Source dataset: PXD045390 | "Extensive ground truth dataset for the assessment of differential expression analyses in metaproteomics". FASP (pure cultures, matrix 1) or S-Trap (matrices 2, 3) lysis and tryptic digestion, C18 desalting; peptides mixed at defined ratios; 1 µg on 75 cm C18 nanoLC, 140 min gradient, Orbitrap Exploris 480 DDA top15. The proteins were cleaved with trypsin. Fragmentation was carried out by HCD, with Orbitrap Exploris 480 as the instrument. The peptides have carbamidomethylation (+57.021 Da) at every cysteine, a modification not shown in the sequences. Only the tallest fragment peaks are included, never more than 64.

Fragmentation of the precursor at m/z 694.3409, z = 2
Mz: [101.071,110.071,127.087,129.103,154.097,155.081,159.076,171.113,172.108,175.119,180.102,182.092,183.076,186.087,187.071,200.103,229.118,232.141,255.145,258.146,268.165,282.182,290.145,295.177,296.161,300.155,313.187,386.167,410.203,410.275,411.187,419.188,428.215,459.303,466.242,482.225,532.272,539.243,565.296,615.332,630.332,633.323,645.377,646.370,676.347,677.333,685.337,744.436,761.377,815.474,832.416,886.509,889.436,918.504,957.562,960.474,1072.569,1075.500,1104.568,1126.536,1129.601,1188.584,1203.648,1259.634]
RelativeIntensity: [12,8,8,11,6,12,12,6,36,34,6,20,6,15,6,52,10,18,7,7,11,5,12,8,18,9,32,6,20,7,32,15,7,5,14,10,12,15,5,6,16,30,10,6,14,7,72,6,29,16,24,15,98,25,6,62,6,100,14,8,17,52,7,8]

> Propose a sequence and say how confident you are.
QAIDAGAQTLEDR
Reliability: high
Could also be: none found

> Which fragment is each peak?
y10 (1075.500) | y8 (889.436) | p-H2O++ (685.337) | y9 (960.474) | y11 (1188.584) | b2 (200.103) | a2 (172.108) | y1 (175.119) | b4-NH3 (411.187) | b3 (313.187) | y5 (633.323) | y6 (761.377) | y7 (832.416) | b2-H2O (182.092) | b4-H2O (410.203) | b3-NH3 (296.161) | y3 (419.188) | b6-NH3 (539.243) | y4 (532.272) | y2 (290.145) | a1 (101.071) | b5-NH3 (482.225) | int. ID (229.118) | int. AID (300.155) | b3-H2O (295.177) | b4 (428.215) | int. DA (187.071) | b2-NH3 (183.076)
Probable co-eluting peptide: SAVGDAAAVADKVGR, 2+, precursor 693.87. Ions: b2 (159.076) | y2 (232.141) | b3 (258.146) | y4 (459.303) | y7 (744.436) | y8 (815.474) | y9 (886.509) | y11 (1072.569) | y12 (1129.601)